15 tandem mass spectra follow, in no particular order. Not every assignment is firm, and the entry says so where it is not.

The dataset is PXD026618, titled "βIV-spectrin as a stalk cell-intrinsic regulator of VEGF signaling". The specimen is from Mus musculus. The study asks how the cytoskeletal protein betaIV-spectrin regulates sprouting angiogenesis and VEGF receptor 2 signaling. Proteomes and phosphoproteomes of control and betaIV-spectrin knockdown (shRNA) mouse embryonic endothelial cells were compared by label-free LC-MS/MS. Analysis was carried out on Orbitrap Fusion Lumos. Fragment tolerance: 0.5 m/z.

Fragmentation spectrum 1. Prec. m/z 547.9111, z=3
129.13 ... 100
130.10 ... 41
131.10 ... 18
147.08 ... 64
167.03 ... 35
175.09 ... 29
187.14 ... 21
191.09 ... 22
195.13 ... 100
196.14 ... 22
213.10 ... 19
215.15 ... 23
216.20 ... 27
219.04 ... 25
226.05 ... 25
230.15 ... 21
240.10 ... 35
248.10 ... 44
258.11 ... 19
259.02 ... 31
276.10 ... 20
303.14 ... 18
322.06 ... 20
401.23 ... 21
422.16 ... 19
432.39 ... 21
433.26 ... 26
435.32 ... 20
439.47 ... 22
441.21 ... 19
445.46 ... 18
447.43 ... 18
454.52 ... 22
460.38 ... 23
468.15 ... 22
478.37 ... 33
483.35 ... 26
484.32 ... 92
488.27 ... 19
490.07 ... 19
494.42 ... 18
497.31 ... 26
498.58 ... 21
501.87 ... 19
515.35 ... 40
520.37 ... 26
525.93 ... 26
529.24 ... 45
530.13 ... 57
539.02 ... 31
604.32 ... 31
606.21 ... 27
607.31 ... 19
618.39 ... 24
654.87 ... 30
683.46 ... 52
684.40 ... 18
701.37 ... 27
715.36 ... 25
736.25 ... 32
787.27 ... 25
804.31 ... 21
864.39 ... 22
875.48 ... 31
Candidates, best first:
1. EM(ox)GTDVEKEETETK [99%]
Elemental formula: C65H108N16O31S
Precursor mass error: +1.7 ppm
Cleavages seen: 9 of 13
Precursor neutral mass: 1640.711 Da
Order not shown by the fragments: E1-M2, D5-V6, T11-E12
Fragment assignments: 147.08 (y1), 248.10 (y2), 478.37 (y4), 736.25 (y6), 864.39 (y7), 497.31 (y8++), 604.32 (y10++), 654.87 (y11++), 683.46 (y12++), 435.32 (b4), 129.13 (y1-H2O), 230.15 (y2-H2O), 259.02 (b2-H2O)

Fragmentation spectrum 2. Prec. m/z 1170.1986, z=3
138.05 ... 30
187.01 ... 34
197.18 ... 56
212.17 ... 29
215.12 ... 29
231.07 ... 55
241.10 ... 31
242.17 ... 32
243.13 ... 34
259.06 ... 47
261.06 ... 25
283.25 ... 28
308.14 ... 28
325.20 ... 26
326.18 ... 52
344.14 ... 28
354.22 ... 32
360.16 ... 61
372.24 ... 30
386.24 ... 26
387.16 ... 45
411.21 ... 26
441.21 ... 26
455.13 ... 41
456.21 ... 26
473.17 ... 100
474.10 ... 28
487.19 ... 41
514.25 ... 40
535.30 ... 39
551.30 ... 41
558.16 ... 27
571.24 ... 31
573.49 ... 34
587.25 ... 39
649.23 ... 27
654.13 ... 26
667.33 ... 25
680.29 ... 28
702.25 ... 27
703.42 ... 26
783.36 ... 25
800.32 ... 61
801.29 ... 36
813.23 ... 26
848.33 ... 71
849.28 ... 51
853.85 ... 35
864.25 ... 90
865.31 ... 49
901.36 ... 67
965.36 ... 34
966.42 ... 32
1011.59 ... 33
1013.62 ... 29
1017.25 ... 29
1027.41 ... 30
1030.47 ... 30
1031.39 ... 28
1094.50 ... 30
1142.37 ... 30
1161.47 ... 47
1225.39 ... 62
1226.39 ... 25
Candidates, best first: no confident match
Precursor neutral mass: 3507.574 Da

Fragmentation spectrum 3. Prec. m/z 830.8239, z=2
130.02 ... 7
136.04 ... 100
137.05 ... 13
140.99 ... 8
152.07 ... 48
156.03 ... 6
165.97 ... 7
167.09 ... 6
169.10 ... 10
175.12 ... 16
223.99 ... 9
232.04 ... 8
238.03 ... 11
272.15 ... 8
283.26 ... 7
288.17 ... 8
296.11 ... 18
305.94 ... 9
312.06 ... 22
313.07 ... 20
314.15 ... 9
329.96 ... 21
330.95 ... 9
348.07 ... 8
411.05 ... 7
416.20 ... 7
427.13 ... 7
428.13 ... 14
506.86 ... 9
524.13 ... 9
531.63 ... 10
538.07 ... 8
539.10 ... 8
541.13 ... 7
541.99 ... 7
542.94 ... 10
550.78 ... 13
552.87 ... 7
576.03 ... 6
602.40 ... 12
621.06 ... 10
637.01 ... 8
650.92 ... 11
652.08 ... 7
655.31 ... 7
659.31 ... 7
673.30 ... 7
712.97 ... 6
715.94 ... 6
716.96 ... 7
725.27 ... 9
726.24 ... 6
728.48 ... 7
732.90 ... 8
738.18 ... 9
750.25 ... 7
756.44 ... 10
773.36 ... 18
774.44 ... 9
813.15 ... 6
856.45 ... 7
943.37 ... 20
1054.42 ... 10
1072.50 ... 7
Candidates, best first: unassigned
Precursor neutral mass: 1659.633 Da

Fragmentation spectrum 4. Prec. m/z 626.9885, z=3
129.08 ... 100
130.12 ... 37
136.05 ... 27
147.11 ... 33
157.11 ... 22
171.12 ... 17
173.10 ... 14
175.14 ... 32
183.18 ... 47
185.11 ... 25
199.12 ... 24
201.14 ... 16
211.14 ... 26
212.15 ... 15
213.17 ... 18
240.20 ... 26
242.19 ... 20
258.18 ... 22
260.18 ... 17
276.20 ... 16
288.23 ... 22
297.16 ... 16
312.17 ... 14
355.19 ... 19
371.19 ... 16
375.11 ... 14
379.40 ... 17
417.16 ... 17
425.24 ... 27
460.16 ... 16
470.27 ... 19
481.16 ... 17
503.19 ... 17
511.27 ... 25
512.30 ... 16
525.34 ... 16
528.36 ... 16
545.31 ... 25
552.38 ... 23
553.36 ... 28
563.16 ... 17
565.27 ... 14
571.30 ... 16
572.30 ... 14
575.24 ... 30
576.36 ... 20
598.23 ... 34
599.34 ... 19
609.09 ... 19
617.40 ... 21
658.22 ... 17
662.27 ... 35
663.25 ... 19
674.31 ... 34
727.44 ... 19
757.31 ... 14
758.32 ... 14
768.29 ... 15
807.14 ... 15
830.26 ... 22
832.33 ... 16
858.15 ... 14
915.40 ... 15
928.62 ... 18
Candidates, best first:
1. LKETVLSEGTM(ox)EQELR [99%]
Elemental formula: C78H135N21O30S
Precursor mass error: +1.7 ppm
Cleavages seen: 9 of 15
Precursor neutral mass: 1877.944 Da
Order not shown by the fragments: L1-K2, T4-V5, S7-M11
Fragment assignments: 175.14 (y1), 288.23 (y2), 417.16 (y3), 545.31 (y4), 674.31 (y5), 598.23 (y10++), 242.19 (b2), 371.19 (b3), 571.30 (b5), 157.11 (y1-H2O), 553.36 (b5-H2O)

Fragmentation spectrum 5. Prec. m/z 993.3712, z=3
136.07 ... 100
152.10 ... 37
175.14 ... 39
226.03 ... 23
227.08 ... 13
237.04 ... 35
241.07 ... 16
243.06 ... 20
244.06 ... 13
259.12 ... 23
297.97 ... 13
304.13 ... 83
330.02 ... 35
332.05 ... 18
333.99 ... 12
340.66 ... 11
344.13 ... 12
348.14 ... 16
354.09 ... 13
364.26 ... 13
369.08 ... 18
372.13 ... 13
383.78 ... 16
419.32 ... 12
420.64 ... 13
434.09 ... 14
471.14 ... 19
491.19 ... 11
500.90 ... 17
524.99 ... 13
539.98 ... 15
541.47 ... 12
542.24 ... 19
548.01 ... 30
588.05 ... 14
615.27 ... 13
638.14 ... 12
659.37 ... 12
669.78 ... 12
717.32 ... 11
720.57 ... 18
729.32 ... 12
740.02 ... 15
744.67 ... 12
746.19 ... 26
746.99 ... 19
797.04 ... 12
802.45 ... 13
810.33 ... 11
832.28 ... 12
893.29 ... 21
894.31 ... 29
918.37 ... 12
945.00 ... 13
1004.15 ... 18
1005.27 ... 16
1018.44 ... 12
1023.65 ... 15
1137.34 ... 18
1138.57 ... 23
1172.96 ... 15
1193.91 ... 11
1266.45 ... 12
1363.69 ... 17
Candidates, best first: not identified
Precursor neutral mass: 2977.092 Da

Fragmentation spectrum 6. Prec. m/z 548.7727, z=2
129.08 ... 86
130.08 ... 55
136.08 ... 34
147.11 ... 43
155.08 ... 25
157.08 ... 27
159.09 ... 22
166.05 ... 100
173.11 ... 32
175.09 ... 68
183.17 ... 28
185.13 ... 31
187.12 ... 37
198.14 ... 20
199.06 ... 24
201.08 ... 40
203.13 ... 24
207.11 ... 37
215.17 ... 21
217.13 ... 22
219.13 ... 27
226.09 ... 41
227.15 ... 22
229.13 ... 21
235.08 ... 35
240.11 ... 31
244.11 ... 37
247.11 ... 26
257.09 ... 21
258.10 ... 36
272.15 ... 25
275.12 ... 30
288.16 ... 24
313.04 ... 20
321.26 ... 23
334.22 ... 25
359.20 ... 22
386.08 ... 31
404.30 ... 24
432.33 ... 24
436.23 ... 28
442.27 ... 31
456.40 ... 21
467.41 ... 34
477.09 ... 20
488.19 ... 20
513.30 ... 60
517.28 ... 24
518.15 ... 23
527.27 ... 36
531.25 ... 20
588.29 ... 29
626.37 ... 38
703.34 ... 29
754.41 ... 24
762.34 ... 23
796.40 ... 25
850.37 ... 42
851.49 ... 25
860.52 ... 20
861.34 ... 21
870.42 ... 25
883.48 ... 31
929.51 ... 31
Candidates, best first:
1. VM(ox)FDALEQK [99%]
Elemental formula: C48H77N11O16S
Precursor mass error: +3.5 ppm
Cleavages seen: 7 of 8
Precursor neutral mass: 1095.531 Da
Order not shown by the fragments: V1-M2
Fragment assignments: 147.11 (y1), 275.12 (y2), 404.30 (y3), 517.28 (y4), 588.29 (y5), 703.34 (y6), 850.37 (y7), 247.11 (b2), 129.08 (y1-H2O), 257.09 (y2-H2O), 229.13 (b2-H2O), 219.13 (a2), 851.49 (y7 M+1)

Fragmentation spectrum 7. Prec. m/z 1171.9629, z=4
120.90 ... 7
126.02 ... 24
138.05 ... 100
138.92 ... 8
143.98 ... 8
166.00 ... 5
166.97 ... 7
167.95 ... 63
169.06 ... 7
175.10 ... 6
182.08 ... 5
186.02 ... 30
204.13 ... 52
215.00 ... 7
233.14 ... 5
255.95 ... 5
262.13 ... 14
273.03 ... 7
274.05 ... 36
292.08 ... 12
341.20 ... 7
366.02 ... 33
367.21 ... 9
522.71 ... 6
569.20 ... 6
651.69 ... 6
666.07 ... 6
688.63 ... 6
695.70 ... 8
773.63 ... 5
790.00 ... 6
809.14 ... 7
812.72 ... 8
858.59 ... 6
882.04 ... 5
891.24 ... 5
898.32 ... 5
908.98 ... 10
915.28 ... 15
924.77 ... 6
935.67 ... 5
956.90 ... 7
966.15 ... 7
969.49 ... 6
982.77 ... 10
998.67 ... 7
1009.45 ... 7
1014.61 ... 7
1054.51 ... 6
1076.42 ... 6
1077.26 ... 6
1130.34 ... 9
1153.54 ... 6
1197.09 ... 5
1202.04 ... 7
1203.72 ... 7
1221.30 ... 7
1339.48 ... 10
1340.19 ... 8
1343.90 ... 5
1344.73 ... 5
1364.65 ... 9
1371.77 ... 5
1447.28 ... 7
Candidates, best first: none found
Precursor neutral mass: 4683.822 Da

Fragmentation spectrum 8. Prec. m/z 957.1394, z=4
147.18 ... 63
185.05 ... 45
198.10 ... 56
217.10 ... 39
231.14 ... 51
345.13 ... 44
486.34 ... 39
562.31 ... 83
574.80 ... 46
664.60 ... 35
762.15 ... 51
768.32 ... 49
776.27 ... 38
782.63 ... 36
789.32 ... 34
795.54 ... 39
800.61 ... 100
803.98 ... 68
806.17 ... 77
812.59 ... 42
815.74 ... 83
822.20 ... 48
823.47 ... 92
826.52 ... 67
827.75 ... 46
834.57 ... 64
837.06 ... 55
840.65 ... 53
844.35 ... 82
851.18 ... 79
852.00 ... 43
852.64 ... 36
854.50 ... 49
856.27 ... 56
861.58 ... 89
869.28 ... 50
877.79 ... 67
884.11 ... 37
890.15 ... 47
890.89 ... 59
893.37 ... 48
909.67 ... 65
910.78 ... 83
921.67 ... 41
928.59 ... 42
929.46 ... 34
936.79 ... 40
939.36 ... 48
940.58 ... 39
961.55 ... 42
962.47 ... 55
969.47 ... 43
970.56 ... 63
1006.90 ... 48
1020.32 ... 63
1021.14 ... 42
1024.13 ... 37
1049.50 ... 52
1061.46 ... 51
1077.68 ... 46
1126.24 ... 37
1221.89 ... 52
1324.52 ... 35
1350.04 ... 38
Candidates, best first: unknown
Precursor neutral mass: 3824.528 Da

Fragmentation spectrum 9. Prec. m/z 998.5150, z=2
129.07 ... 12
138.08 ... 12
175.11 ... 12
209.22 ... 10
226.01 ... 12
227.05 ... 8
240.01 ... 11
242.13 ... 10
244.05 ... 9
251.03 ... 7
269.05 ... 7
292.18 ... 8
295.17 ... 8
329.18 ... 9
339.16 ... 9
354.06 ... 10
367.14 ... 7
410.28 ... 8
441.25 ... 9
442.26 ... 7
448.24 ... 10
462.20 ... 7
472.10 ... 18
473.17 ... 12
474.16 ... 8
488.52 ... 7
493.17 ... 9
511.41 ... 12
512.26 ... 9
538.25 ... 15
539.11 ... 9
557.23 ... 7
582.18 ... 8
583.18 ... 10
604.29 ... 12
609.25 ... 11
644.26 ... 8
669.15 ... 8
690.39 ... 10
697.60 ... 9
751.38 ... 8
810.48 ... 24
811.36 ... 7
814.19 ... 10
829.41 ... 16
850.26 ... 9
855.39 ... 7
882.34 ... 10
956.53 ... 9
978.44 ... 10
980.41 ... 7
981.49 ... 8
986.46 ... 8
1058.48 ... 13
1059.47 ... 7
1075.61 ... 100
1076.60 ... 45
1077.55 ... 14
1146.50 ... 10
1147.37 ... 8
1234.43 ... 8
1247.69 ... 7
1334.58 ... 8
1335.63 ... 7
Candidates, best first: unknown
Precursor neutral mass: 1995.015 Da

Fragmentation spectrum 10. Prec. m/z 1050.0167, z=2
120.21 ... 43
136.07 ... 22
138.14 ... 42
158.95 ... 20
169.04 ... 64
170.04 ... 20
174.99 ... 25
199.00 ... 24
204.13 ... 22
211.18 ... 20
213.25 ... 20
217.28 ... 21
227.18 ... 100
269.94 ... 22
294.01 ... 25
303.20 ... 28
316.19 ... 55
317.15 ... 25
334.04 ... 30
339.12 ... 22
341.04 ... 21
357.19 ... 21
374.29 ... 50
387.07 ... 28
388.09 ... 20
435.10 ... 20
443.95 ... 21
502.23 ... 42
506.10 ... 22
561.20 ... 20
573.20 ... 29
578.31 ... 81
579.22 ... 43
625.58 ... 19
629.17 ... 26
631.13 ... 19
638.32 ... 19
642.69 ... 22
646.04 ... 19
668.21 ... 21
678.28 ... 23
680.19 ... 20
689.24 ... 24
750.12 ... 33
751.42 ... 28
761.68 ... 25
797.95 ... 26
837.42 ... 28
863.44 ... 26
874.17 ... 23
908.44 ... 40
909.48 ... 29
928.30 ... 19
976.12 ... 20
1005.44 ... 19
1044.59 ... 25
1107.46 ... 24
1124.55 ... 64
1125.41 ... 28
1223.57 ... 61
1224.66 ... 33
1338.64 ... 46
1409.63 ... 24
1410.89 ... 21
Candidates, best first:
1. (ac)-ALFPAFADVSEASGDGAFRK as its M+1 isotope [99%]
Elemental formula: C95H140N24O30
Cleavages seen: 10 of 19
Precursor neutral mass: 2098.019 Da (M+1 peak)
Order not shown by the fragments: A1-L2, P4-F6, S10-E11, S13-D15, G16-F18, R19-K20
Fragment assignments: 303.20 (y2), 578.31 (y5), 837.42 (y8), 908.44 (y9), 1124.55 (y11), 1223.57 (y12), 1338.64 (y13), 1409.63 (y14), 227.18 (b2), 374.29 (b3), 689.24 (b6), 1107.46 (y11-NH3), 357.19 (b3-NH3), 199.00 (a2), 120.21 (F immonium), 909.48 (y9 M+1), 1125.41 (y11 M+1), 1224.66 (y12 M+1)

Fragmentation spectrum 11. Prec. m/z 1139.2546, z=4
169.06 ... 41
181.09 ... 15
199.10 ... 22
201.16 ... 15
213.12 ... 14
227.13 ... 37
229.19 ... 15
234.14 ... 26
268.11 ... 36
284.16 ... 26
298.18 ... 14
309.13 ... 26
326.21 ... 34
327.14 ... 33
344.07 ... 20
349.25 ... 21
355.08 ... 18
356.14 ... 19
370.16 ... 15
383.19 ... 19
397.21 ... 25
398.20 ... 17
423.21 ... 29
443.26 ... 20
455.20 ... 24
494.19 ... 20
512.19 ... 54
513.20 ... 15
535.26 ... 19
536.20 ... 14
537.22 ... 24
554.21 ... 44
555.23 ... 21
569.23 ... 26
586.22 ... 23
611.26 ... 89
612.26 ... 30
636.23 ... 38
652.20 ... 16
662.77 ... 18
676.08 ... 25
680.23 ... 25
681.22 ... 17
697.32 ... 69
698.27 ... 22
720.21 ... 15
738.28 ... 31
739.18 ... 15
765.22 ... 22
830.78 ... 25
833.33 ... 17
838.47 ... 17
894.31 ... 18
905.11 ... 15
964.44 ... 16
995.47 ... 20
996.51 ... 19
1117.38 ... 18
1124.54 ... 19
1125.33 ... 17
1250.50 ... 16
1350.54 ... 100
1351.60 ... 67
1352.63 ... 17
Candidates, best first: not identified
Precursor neutral mass: 4552.989 Da

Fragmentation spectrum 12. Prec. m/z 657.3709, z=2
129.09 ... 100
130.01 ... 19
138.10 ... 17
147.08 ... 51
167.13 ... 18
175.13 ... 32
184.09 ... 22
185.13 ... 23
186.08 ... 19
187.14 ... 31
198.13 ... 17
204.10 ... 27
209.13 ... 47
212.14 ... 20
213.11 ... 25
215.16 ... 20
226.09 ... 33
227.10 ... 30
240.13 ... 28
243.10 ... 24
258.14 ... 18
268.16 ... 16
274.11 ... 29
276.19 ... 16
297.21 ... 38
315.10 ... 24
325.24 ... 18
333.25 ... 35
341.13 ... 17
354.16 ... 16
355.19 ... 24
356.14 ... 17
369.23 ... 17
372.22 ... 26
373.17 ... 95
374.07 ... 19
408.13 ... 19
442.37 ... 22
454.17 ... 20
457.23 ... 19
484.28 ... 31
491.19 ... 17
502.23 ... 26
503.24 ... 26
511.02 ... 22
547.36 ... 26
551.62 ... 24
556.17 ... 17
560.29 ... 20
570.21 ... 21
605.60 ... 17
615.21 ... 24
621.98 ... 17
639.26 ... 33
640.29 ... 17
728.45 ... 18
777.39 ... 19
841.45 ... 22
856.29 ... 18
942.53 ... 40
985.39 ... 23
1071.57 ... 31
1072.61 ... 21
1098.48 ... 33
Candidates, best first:
1. NKETLIIEPEK [90%]
Elemental formula: C58H100N14O20
Precursor mass error: +2.6 ppm
Cleavages seen: 9 of 10
Precursor neutral mass: 1312.727 Da
Order not shown by the fragments: N1-K2
Fragment assignments: 147.08 (y1), 276.19 (y2), 373.17 (y3), 502.23 (y4), 615.21 (y5), 728.45 (y6), 841.45 (y7), 942.53 (y8), 1071.57 (y9), 243.10 (b2), 372.22 (b3), 129.09 (y1-H2O), 258.14 (y2-H2O), 226.09 (b2-NH3), 354.16 (b3-H2O), 215.16 (a2), 355.19 (b3-NH3 or y3-H2O), 374.07 (y3 M+1), 1072.61 (y9 M+1)

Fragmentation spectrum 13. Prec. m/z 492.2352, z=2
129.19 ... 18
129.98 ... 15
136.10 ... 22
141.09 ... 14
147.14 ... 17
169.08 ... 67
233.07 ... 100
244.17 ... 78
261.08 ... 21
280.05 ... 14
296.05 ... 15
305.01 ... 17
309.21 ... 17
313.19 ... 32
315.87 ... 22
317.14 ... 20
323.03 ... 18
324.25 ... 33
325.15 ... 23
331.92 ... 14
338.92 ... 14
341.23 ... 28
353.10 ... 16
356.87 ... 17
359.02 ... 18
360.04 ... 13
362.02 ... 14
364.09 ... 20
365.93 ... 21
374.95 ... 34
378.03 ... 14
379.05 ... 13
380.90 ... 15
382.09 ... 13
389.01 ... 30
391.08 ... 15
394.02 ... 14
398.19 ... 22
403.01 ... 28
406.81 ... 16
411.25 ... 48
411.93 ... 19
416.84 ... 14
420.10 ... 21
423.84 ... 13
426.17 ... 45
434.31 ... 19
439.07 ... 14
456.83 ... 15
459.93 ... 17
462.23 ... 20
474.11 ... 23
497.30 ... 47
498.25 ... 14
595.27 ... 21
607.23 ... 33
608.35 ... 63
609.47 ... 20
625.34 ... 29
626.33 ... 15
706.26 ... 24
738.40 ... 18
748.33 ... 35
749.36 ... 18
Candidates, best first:
1. M(ox)LQALS(ph)PK [50%]
2. M(ox)LQAIS(ph)PK [50%]
Precursor neutral mass: 982.456 Da
Fragment assignments for the first candidate: 147.14 (y1), 244.17 (y2), 411.25 (y3), 595.27 (y5), 261.08 (b2), 389.01 (b3), 129.19 (y1-H2O), 426.17 (y4-H3PO4), 497.30 (y5-H3PO4), 625.34 (y6-H3PO4), 738.40 (y7-H3PO4), 233.07 (a2), 313.19 (y3-H3PO4 or y6-H3PO4++), 498.25 (y5-H3PO4 M+1), 626.33 (y6-H3PO4 M+1)

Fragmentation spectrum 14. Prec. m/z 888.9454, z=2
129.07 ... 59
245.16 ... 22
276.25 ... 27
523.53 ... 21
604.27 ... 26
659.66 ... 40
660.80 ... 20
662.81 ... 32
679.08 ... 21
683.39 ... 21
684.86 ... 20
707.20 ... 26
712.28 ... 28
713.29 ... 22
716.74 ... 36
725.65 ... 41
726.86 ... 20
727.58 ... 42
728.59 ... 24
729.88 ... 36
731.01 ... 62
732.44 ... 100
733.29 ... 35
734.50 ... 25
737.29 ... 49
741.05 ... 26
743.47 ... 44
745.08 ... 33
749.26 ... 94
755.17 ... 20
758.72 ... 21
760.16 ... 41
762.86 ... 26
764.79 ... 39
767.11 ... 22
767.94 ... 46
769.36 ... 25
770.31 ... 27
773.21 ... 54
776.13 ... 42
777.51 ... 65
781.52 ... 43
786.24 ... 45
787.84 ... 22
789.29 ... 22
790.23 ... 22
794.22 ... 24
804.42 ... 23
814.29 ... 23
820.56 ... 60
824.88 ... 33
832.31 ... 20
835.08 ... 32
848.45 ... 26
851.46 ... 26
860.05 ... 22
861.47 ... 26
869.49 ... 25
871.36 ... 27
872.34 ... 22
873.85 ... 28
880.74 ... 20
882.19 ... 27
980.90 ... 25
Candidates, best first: not identified
Precursor neutral mass: 1775.876 Da

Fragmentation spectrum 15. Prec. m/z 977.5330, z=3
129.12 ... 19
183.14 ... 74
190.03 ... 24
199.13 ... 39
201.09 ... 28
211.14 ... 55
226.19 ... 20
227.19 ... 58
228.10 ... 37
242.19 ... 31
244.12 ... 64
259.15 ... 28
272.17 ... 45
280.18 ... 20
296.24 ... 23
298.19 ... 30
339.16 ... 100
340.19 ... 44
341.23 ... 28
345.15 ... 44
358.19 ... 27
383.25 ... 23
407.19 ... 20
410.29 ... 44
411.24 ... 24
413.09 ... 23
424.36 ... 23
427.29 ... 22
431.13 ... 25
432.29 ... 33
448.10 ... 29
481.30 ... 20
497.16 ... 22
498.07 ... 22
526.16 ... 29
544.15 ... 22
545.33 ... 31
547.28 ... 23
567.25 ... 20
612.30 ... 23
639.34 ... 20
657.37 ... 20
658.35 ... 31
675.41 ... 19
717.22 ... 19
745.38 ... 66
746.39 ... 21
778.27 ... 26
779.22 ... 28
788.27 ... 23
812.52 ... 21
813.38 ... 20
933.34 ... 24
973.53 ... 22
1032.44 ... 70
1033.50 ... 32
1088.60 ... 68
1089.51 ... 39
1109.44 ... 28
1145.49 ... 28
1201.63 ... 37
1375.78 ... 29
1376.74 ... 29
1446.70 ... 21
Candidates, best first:
1. ILLSQTTGM(ox)AIPLQASSLDDISLLSTPK as its M+1 isotope [98%]
Elemental formula: C128H221N31O44S
Cleavages seen: 17 of 27
Precursor neutral mass: 2929.577 Da (M+1 peak)
Order not shown by the fragments: L3-S4, Q5-M9, P12-L13, D20-I21, P27-K28
Fragment assignments: 244.12 (y2), 345.15 (y3), 432.29 (y4), 545.33 (y5), 658.35 (y6), 745.38 (y7), 973.53 (y9), 1088.60 (y10), 1201.63 (y11), 1375.78 (y13), 1446.70 (y14), 788.27 (y15++), 227.19 (b2), 427.29 (b4), 481.30 (b9++), 1032.44 (b10), 1145.49 (b11), 778.27 (b15++), 129.12 (y1-H2O), 226.19 (y2-H2O), 639.34 (b6-NH3), 812.52 (b16-H2O++), 199.13 (a2), 746.39 (y7 M+1), 1033.50 (b10 M+1), 1089.51 (y10 M+1), 1376.74 (y13 M+1)